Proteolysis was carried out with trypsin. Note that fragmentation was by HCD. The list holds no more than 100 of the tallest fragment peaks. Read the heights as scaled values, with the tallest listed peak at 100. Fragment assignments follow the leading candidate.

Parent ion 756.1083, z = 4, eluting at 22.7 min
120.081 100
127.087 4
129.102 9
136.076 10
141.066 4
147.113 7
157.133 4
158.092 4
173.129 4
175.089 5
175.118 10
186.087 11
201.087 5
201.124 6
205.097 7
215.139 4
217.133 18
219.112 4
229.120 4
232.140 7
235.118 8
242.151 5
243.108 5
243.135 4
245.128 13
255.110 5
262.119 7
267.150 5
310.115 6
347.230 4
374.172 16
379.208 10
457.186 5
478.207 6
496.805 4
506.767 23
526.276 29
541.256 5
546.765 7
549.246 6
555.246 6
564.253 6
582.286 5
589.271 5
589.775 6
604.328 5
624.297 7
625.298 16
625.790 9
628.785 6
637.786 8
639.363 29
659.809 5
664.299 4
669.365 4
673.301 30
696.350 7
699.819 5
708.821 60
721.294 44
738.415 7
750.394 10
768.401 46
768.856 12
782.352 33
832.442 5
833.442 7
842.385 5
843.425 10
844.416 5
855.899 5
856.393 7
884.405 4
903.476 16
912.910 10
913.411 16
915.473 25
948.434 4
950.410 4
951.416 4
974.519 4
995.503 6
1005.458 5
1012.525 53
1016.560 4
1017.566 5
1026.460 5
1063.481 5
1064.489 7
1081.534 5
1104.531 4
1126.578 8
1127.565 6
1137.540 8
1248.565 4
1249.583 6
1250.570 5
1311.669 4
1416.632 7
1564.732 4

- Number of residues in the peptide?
  Number of residues: 27.

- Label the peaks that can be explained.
  120.08 -> Imm-F | 708.82 -> b_13²⁺ | 1012.53 -> y_8 | 768.40 -> y_6 | 721.29 -> b_6 | 782.35 -> b_14²⁺ | 673.30 -> b_12²⁺ | 526.28 -> y_4 | 639.36 -> y_5 | 915.47 -> y_7 | 506.77 -> y_8²⁺ | 217.13 -> internal-PF-CO | 374.17 -> internal-PFE | 913.41 -> b_17²⁺ iso1 | 245.13 -> internal-PF | 186.09 -> internal-AN | 136.08 -> Imm-Y | 379.21 -> y_3 | 912.91 -> b_17²⁺ | 175.12 -> y_1 | 750.39 -> y_6-H2O | 1126.58 -> y_9 | 637.79 -> b_11²⁺ | 235.12 -> internal-PH | 1416.63 -> b_13 | 232.14 -> y_2 | 262.12 -> internal-FGG | 856.39 -> b_15²⁺ iso1 | 205.10 -> internal-FG | 478.21 -> b_8²⁺ | 555.25 -> b_10-H2O²⁺ | 310.12 -> internal-HGD | 628.79 -> b_11-H2O²⁺ | 549.25 -> b_4 | 564.25 -> b_10²⁺ | 995.50 -> y_8-NH3 | 699.82 -> b_13-H2O²⁺ | 1005.46 -> b_19²⁺ | 457.19 -> internal-FHGD | 855.90 -> b_15²⁺ | 243.11 -> internal-GAN | 948.43 -> b_18²⁺ | 243.14 -> internal-EI | 215.14 -> internal-EI-CO | 219.11 -> internal-FA | 158.09 -> y_1-NH3 | 1248.57 -> b_23²⁺ | 884.41 -> b_16²⁺ | 664.30 -> b_12-H2O²⁺

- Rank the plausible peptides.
  YTFHGDPHATFAAFFGGANPFEIFFGR - almost certain
Looks chimeric with: AMDFDRDVLNALAEVEQLSK (3+), giving 147.11 -> y_1 | 347.23 -> y_3 | 604.33 -> y_5 | 832.44 -> y_7 | 903.48 -> y_8 | 950.41 -> b_8 | 1016.56 -> y_9